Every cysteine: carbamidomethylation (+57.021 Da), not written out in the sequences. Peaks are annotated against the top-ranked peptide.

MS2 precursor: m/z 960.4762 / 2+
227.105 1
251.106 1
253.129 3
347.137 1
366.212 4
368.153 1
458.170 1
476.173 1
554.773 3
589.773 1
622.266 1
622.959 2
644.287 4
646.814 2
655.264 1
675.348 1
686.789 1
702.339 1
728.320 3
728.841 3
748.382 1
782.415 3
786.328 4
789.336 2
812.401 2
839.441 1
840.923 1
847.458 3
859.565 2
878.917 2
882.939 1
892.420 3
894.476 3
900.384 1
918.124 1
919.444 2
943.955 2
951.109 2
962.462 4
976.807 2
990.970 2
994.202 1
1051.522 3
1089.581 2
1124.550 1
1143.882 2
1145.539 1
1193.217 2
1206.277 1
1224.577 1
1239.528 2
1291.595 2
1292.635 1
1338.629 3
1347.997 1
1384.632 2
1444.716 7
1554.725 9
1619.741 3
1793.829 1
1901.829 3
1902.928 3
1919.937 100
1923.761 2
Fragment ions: 1919.937 prec, 1554.725 b13, 366.212 y3, 253.129 y2, 894.476 y8, 1384.632 b11, 882.939 b15²⁺
Top hit: KTCEEHQLCVVAVLPH, low, 45%
Precursor neutral mass: 1918.938 Da

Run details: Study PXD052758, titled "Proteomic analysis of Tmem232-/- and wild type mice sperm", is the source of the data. Source organism: Mus musculus. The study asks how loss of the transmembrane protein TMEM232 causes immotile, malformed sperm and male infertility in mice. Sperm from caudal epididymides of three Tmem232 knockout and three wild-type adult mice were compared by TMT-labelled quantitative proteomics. The protease used was trypsin. Instrument of acquisition: timsTOF Pro. Where isotope peaks gave a fragment's charge, it was converted to its singly charged m/z.